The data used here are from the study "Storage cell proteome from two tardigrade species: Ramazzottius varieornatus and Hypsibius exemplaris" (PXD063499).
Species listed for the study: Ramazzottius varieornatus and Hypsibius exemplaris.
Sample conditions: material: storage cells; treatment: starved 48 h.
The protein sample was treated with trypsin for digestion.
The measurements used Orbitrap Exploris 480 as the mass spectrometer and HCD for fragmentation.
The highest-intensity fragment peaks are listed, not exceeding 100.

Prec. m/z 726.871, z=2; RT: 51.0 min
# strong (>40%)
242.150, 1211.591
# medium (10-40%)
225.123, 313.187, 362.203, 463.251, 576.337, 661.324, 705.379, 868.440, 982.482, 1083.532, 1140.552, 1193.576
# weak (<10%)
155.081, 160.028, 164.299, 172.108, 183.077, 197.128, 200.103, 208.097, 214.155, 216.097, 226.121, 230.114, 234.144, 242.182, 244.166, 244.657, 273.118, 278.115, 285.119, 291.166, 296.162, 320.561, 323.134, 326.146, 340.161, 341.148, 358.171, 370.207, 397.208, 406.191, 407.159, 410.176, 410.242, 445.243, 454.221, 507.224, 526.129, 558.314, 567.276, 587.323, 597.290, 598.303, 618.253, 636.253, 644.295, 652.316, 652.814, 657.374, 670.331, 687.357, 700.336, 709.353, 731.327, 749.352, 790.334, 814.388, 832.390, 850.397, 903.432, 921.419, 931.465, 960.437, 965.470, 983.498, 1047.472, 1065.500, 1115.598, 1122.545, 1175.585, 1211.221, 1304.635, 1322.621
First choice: LQAGTNYELTAGSK
Match confidence: 0.99
Molecular formula: C62H101N17O23 | Backbone bonds with an ion: 12 of 13 | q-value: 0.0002 | Protein match: L-lactate dehydrogenase (RvY_10496-1, A0A1D1VKQ3) | Location: 79-92
Peak labels: int. QA-CO at 172.11, int. QA at 200.10, a2 at 214.16, int. TN at 216.10, b2-NH3 at 225.12, int. AGT at 230.11, y2 at 234.14, b2 at 242.15, int. GTN at 273.12, int. NY at 278.12, y3 at 291.17, b3-NH3 at 296.16, b3 at 313.19, int. QAGT at 358.17, y4 at 362.20, b4 at 370.21, int. NYE at 407.16, y5-H2O at 445.24, y5 at 463.25, y6 at 576.34, y12-H2O++ at 597.29, y13-H2O++ at 661.32, y13++ at 670.33, y7 at 705.38, y8 at 868.44, y9 at 982.48, y10 at 1083.53, y11-H2O at 1122.55, y11 at 1140.55, y12-H2O at 1193.58, y12 at 1211.59, y13-NH3 at 1322.62